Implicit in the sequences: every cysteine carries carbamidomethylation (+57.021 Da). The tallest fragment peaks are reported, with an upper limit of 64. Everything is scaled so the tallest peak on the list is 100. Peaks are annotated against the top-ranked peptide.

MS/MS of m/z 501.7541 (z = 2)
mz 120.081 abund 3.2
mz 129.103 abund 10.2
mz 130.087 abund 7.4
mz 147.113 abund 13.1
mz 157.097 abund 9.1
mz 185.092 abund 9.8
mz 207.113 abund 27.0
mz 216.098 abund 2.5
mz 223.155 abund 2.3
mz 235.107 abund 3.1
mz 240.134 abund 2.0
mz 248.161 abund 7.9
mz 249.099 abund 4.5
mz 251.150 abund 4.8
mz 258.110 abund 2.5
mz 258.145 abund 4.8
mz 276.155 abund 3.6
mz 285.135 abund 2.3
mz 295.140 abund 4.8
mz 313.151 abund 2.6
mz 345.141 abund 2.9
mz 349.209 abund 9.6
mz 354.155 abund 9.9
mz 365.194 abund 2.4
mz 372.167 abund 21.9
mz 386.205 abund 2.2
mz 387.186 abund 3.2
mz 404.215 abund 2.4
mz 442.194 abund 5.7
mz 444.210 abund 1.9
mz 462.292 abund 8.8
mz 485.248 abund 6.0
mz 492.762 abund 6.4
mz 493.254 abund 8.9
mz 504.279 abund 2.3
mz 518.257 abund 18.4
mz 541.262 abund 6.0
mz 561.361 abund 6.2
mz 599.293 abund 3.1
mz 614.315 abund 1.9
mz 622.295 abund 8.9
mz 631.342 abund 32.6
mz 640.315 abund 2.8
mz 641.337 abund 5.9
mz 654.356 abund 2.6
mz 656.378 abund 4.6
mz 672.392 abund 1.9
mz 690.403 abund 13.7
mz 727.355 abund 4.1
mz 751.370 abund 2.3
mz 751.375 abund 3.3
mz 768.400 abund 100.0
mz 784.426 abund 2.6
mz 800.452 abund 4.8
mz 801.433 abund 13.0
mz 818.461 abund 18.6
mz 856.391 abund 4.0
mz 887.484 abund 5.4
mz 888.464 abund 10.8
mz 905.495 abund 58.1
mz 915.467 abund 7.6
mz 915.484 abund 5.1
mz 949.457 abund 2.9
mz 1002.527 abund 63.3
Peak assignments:
120.081	imm F
129.103	y1-H2O
130.087	y1-NH3
147.113	y1
207.113	a2
223.155	int. HL-CO
235.107	b2
251.150	int. HL
258.110	int. QE
258.145	y2-H2O
276.155	y2
285.135	int. FH
354.155	b3-H2O
365.194	int. HLN
372.167	b3
386.205	y3-H2O
387.186	y3-NH3
404.215	y3
485.248	b4
493.254	int. HLNQ
518.257	y4
599.293	b5
614.315	y5-NH3
631.342	y5
727.355	b6
751.375	y6-NH3
768.400	y6
856.391	b7
915.467	y7
Assignment: SFHLNQEK (prob. 0.99)
PTMs: none | Formula: C44H67N13O14 | Calculated monoisotopic mass: 1001.4930 Da | Precursor mass error: +0.6 ppm | Share of listed intensity explained: 50% | Backbone bonds with an ion: 7 of 7 | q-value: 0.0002 | Protein's organism: Trichoplusia ni | Order taken from the database: none

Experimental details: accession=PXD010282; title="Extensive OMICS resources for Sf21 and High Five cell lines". Species listed for the study: Spodoptera frugiperda and Trichoplusia ni. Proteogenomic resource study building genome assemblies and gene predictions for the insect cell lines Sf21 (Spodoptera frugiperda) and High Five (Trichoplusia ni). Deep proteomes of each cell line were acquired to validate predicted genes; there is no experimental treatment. Experimental condition: strain: High Five; material: cells; extract: tryptic peptides, high pH reversed-phase prefractionated; method: MaxQuant Andromeda peak list, HCD FTMS. The proteins underwent trypsin digestion. Fragment peaks have been charge-reduced to 1+ wherever their charge could be determined.